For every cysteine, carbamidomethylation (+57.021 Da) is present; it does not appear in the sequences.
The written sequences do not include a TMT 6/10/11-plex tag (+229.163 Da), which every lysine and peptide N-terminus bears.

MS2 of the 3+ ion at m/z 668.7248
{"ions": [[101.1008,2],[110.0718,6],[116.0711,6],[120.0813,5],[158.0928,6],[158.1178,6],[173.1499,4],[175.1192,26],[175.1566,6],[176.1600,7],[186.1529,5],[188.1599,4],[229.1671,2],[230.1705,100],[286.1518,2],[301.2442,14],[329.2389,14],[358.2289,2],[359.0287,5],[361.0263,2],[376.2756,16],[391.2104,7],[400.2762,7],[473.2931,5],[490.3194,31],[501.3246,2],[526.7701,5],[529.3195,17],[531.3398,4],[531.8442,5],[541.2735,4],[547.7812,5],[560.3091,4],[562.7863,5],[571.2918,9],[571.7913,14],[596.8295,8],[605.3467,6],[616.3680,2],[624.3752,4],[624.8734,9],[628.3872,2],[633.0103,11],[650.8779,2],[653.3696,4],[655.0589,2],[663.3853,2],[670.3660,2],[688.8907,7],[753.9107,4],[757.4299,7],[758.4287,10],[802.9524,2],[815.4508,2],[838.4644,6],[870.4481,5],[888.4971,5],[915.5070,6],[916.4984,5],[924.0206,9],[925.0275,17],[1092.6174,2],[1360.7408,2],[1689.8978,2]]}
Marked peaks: 230.1705 -> cleaved tag; 490.3194 -> y2; 529.3195 -> b3; 376.2756 -> y1; 329.2389 -> b1; 301.2442 -> a1; 400.2762 -> b2; 757.4299 -> b5; 688.8907 -> y8^2+; 838.4644 -> y11^2+; 605.3467 -> y3; 531.8442 -> y5^2+ 13C; 473.2931 -> y2-17; 531.3398 -> y5^2+; 624.3752 -> y7^2+; 628.3872 -> b4; 501.3246 -> a3; 802.9524 -> y10^2+; 650.8779 -> b8^2+
Peptide: VAEVEGEKVDNK (0.99)
Modified residues: only the fixed ones; Monoisotopic mass: 2003.1508 Da; Precursor error: +0.9 ppm; Share of listed intensity explained: 49%; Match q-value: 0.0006; From protein: Mitochondrial proton/calcium exchanger protein (Letm1, Q9Z2I0); Protein's organism: Mus musculus

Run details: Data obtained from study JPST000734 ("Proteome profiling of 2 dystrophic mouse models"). The sample analysed here came from Mus musculus. Experimental condition: strain: C57BL/6 background; material: tibialis anterior muscle; health: mixed: healthy and Duchenne muscular dystrophy models; time: 80 weeks of age; multiplexed genotypes: wild type, mdx, mdx52 (3 mice each); fraction: IEF fraction 49. Proteolytic enzyme: trypsin. Which instrument and fragmentation? Q Exactive and HCD.